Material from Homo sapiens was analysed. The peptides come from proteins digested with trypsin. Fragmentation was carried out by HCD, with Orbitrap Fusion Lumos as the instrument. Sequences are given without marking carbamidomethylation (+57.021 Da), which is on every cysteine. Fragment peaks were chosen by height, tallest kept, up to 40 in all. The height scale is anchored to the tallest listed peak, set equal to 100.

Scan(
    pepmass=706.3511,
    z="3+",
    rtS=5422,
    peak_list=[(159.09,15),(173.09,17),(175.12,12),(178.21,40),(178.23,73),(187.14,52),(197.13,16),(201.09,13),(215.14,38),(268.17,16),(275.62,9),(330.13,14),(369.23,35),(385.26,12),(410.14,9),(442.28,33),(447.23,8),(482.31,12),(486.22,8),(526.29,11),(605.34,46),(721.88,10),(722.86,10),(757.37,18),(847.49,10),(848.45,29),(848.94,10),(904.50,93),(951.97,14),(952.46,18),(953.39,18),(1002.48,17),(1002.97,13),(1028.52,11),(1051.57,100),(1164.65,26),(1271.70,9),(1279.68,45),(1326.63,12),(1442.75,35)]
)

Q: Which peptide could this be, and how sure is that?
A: ITAEEMYDIFGK[GG]YGPIR
Match confidence: near certain
Alternatives: none close

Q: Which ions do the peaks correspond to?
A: int. TA (173.09); y(1) (175.12); a(2) (187.14); b(2)-H2O (197.13); int. AE (201.09); b(2) (215.14); b(3)-H2O (268.17); int. AEE (330.13); y(3) (385.26); int. MYD (410.14); y(4) (442.28); int. FGK[GG] (447.23); y(8)^2 (526.29); y(5) (605.34); y(11)^2 (721.88); y(6) (847.49); y(7) (904.50); y(15)^2 (951.97); b(8) (953.39); y(16)^2 (1002.48); y(8) (1051.57); y(9) (1164.65); y(10) (1279.68); y(11) (1442.75)

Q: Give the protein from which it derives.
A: Splicing factor 3B subunit 6 (SF3B6, Q9Y3B4), residues 30 to 46.

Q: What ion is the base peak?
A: The peak at m/z 1051.57 comes from y(8), that is, the last 8 residues (FGKYGPIR), charge 1+.